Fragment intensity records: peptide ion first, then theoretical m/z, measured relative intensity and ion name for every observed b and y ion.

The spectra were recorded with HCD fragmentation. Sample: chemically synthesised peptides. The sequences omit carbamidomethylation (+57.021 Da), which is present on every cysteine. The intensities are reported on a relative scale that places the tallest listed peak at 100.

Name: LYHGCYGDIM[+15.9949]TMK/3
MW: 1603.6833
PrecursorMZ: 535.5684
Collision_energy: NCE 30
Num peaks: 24
147.113 37 y1
278.153 12 y2
316.136 5 b5²⁺
320.164 23 y5²⁺
377.677 3 y6²⁺
379.201 36 y3
397.668 3 b6²⁺
406.188 3 y7²⁺
414.214 19 b3
471.235 13 b4
483.692 29 b8²⁺
487.720 4 y8²⁺
526.236 100 y4
631.266 69 b5
639.320 67 y5
664.775 11 y11²⁺
746.307 19 y12²⁺
754.347 76 y6
794.329 17 b6
811.369 87 y7
851.350 23 b7
966.377 70 b8
974.432 11 y8
1079.462 5 b9

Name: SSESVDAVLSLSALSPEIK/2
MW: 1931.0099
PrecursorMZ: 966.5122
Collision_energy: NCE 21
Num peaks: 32
147.113 9 y1
175.071 1 b2
260.197 7 y2
304.114 3 b3
389.239 1 y3
391.146 6 b4
486.292 100 y4
490.214 7 b5
573.324 70 y5
605.241 7 b6
664.395 2 y13²⁺
676.278 12 b7
686.408 16 y6
757.445 22 y7
775.347 24 b8
844.477 45 y8
879.480 1 y17²⁺
888.431 18 b9
957.562 24 y9
975.463 8 b10
1044.594 50 y10
1088.547 4 b11
1157.678 54 y11
1175.579 5 b12
1246.616 2 b13
1256.746 17 y12
1327.783 7 y13
1359.700 9 b14
1442.810 19 y14
1446.732 15 b15
1541.879 2 y15
1628.911 1 y16

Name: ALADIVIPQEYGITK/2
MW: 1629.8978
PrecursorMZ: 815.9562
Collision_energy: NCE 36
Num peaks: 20
147.113 5 y1
185.128 85 b2
248.160 19 y2
256.166 18 b3
361.245 5 y3
371.193 92 b4
418.266 28 y4
468.245 10 y8²⁺
484.277 29 b5
581.329 33 y5
583.345 14 b6
696.429 1 b7
710.372 17 y6
838.430 5 y7
935.483 100 y8
1048.567 22 y9
1147.636 11 y10
1260.720 2 y11
1375.747 1 y12
1446.784 1 y13

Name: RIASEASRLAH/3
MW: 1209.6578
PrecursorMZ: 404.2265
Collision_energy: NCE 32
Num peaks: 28
156.077 87 y1
227.114 11 y2
270.192 5 b2
279.156 1 b5²⁺
292.169 3 y5²⁺
327.688 17 y6²⁺
340.198 5 y3
341.230 14 b3
392.209 4 y7²⁺
428.262 27 b4
435.725 2 y8²⁺
436.241 61 b8²⁺
471.244 3 y9²⁺
492.783 31 b9²⁺
496.299 3 y4
527.786 2 y10²⁺
528.301 100 b10²⁺
557.304 33 b5
583.331 19 y5
628.341 7 b6
654.368 21 y6
715.373 5 b7
783.411 5 y7
870.443 4 y8
871.474 2 b8
941.480 5 y9
984.559 1 b9
1054.564 1 y10

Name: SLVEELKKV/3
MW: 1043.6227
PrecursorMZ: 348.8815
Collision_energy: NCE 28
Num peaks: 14
118.086 9 y1
201.123 100 b2
244.184 8 y4²⁺
246.181 30 y2
300.192 2 b3
308.705 3 y5²⁺
373.226 29 y6²⁺
374.276 23 y3
422.761 90 y7²⁺
479.303 7 y8²⁺
487.360 21 y4
616.403 62 y5
745.445 97 y6
844.514 7 y7

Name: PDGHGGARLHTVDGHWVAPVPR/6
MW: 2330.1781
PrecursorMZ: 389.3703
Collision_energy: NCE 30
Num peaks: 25
136.589 3 y2²⁺
175.119 38 y1
186.124 1 y3²⁺
204.087 1 b4²⁺
213.087 3 b2
234.650 2 y4²⁺
270.108 2 b3
272.172 100 y2
333.502 3 b10³⁺
367.185 3 b11³⁺
371.240 3 y3
407.167 2 b4
438.550 1 b13³⁺
457.557 3 b14³⁺
468.293 7 y4
499.749 6 b10²⁺
503.243 42 b15³⁺
550.273 3 b11²⁺
565.270 7 b16³⁺
599.807 1 b12²⁺
621.971 1 b18³⁺
657.321 7 b13²⁺
685.832 30 b14²⁺
687.345 2 b20³⁺
754.361 14 b15²⁺

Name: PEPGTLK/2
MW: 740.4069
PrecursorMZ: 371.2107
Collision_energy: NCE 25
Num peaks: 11
147.113 9 y1
227.103 38 b2
258.163 6 y5²⁺
260.197 4 y2
361.245 2 y3
381.177 1 b4
418.266 3 y4
482.225 2 b5
515.319 100 y5
595.309 2 b6
644.361 9 y6

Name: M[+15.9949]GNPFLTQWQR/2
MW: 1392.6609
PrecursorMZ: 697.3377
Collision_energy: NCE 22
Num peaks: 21
175.119 10 y1
205.064 56 b2
303.178 9 y2
319.107 65 b3
416.160 2 b4
489.257 14 y3
538.288 25 y8²⁺
563.228 9 b5
595.309 11 y9²⁺
617.315 15 y4
676.312 17 b6
718.363 43 y5
777.360 5 b7
831.447 19 y6
905.419 4 b8
978.516 6 y7
1075.568 100 y8
1091.498 2 b9
1189.611 3 y9
1219.556 3 b10
1246.633 2 y10

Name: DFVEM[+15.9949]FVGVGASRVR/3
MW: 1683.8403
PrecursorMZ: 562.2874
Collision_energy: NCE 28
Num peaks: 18
175.119 1 y1
263.103 41 b2
274.187 1 y2
294.682 1 y5²⁺
323.193 2 y6²⁺
362.171 8 b3
372.727 1 y7²⁺
401.238 10 y8²⁺
450.772 8 y9²⁺
491.214 2 b4
524.307 21 y10²⁺
597.824 37 y11²⁺
638.249 1 b5
645.379 1 y6
662.346 100 y12²⁺
711.880 65 y13²⁺
785.317 1 b6
801.469 1 y8